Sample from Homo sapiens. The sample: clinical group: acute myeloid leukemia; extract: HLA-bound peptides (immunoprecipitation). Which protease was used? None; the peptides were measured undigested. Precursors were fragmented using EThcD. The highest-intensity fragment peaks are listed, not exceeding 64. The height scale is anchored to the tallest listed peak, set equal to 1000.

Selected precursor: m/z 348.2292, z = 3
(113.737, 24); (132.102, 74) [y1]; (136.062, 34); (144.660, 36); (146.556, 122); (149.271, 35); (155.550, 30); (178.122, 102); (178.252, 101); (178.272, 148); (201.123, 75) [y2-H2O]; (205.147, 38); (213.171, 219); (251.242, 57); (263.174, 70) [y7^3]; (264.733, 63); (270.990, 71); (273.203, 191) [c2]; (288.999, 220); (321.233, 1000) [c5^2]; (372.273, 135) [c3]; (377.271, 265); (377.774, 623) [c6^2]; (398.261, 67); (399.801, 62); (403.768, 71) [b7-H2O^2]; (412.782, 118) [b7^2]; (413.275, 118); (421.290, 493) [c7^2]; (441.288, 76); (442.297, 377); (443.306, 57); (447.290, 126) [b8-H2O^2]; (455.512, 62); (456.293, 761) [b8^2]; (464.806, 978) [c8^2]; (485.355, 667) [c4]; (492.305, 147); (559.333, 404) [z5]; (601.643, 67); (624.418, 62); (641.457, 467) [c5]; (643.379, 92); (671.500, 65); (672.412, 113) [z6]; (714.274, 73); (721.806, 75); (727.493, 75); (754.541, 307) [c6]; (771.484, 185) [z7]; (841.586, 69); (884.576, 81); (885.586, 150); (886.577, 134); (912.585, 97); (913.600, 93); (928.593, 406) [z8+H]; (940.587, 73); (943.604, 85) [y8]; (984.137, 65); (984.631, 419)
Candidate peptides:
1. VRVIRLSSL (confidence 99%)
Modifications: none
Formula: C46H87N15O12
Error: -0.1 ppm
Matched intensity: 64%
Bond coverage: 8 of 8
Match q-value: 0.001
From protein: C2 domain-containing protein 5 (C2CD5, Q86YS7)
Species: Homo sapiens
Precursor neutral mass: 1041.666 Da
Order not fixed by the main ion series: none